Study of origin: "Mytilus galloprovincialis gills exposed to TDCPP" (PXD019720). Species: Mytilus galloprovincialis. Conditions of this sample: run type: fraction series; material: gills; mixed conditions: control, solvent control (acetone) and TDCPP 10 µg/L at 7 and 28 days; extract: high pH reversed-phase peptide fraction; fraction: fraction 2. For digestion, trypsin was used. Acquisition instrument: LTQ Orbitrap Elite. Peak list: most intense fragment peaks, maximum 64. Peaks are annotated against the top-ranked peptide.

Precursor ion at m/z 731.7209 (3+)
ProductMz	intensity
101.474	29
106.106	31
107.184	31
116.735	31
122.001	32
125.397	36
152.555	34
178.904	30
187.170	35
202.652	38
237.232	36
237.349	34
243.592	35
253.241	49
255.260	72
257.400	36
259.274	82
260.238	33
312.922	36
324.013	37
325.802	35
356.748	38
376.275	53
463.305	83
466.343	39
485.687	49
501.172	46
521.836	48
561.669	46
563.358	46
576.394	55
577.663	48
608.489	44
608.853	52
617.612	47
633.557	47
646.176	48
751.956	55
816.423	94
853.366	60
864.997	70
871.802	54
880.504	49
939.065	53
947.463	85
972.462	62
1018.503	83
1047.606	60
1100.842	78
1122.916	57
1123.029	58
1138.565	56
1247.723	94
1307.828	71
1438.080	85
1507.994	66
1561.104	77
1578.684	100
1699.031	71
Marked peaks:
- 376.28: y1 +K(+229.16)
- 463.31: y2 +S
- 576.39: y3 +I
- 1047.61: y7
- 816.42: b5
- 947.46: b6 +M
- 1018.50: b7 +A
Proposed sequence: (+229.16)-TLQDEMAQQDDIISK(+229.16)
Probability: 99%
Backbone bonds with an ion: 7 of 14; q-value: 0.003; Measured neutral mass: 2192.141 Da